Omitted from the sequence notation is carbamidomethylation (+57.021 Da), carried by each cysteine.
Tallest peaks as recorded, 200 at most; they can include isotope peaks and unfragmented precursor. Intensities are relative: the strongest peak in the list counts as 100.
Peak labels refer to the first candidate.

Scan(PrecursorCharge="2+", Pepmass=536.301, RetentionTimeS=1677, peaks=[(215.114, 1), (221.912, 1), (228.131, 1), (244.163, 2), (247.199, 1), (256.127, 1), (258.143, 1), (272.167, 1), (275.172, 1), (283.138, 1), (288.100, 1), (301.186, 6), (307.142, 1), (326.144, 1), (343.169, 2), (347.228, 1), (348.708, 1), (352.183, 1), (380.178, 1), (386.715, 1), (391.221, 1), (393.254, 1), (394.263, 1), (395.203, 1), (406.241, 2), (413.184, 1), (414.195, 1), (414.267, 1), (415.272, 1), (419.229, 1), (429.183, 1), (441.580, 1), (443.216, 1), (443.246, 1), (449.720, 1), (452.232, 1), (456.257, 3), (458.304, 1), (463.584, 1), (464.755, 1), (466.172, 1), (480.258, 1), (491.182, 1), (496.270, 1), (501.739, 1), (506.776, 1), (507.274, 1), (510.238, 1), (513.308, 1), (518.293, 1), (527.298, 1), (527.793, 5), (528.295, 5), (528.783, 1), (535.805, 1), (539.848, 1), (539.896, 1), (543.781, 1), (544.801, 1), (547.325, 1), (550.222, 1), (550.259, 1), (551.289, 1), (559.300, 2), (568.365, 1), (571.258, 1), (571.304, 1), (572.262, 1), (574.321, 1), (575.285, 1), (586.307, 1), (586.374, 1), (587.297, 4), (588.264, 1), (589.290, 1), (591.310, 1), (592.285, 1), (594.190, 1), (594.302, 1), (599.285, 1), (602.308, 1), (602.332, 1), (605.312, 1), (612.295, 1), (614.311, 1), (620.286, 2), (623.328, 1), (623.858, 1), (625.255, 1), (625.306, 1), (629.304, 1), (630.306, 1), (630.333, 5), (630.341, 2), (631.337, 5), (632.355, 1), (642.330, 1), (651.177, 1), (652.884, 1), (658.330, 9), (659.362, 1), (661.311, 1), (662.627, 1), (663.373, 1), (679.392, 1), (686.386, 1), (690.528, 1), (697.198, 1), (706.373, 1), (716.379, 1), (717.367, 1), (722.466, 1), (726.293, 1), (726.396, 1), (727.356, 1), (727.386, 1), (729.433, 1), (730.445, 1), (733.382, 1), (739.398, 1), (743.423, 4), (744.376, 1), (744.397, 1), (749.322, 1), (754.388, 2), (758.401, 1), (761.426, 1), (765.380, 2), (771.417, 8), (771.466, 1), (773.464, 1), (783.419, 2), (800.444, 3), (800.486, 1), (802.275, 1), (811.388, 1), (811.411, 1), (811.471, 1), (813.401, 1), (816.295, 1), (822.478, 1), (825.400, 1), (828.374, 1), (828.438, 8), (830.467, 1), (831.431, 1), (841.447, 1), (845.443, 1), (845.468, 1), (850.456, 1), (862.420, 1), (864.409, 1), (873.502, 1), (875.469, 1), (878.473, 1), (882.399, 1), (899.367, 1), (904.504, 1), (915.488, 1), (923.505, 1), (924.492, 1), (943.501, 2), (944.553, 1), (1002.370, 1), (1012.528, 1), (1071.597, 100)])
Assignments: 244.163 is y2; 301.186 is y3; 414.267 is y4; 729.433 is y7; 915.488 is y9; 343.169 is b3; 456.257 is b4; 587.297 is b5; 658.330 is b6; 771.417 is b7; 828.438 is b8; 326.144 is b3-NH3; 754.388 is b7-NH3; 811.411 is b8-NH3; 559.300 is a5; 630.341 is a6; 743.423 is a7; 800.444 is a8; 527.298 is prec-H2O++; 527.793 is prec-NH3++; 1071.597 is prec; 415.272 is y4 isotope; 528.295 is prec-NH3++ isotope
Peptide: RADLMALGPK (confidence 99%)
Monoisotopic mass: 1070.5906 Da
Matched intensity: 62%
Taxon: Caulobacter vibrioides
Measured neutral mass: 1070.587 Da
Order taken from the database: A2-D3, P9-K10

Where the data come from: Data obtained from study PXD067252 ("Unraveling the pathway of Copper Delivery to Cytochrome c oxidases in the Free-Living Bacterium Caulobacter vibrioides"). Sample organism: Caulobacter vibrioides NA1000. The sample: strain: NA1000; material: whole cells. The digestion used trypsin. MS used: timsTOF Pro.